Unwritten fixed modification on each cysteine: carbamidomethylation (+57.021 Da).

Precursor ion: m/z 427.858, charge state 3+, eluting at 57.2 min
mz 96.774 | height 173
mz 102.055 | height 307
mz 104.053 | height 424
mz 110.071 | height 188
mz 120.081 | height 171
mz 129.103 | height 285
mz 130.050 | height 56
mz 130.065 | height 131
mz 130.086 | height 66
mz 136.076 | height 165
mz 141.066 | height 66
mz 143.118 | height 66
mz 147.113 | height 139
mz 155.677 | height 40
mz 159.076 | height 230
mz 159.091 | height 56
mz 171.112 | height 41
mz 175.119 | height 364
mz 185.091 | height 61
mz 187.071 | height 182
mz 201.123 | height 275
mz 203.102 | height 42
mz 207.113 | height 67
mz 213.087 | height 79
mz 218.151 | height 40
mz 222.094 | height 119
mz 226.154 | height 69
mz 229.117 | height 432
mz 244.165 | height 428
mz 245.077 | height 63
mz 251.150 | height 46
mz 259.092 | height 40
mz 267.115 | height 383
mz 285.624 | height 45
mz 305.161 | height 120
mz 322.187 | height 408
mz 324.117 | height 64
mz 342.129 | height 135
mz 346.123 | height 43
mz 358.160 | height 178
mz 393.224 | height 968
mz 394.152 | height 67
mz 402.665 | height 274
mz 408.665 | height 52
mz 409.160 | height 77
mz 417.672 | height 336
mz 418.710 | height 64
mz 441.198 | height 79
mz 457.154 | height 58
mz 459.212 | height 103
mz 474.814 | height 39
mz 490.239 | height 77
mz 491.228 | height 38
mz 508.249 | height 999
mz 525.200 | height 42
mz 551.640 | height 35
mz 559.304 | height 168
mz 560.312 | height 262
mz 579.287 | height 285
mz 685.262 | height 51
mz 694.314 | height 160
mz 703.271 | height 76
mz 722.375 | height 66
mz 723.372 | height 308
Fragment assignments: y4 508.249 | y3 393.224 | b2 229.117 | y2 322.187 | y1 175.119 | immonium E 102.055 | y5 579.287 | a2 201.123 | int DA-CO 159.076 | int DA 187.071 | b3 358.160 | immonium F 120.081 | y6 694.314 | y2-NH3 305.161 | b4 459.212 | b4-H2O 441.198 | y4-H2O 490.239 | b6 703.271 | int ED 245.077 | b6-H2O 685.262 | int TED 346.123 | int EE 259.092 | y4-NH3 491.228
Rank 1: VEETEDADAFR
Chance of being right: 99%
Other possibilities: -
Modifications: none
Elemental formula: C53H80N14O23
Calculated mass: 1280.5521 Da
Share of listed intensity explained: 51%
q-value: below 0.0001
Protein's organism: Escherichia coli
Residues whose order the peaks leave open: V1-E2

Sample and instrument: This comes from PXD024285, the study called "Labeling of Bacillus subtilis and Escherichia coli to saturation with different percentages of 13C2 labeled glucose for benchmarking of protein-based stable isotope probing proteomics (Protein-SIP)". The study covers Escherichia coli and Bacillus subtilis subsp. subtilis 6051-HGW. The sample: strain: K12; material: cells; medium: M9 minimal medium with glucose; treatment: glucose-2-13C labeling; dose: 0% 13C2 glucose (natural abundance). The protease used was trypsin. Run on Q Exactive Plus, fragmented with HCD.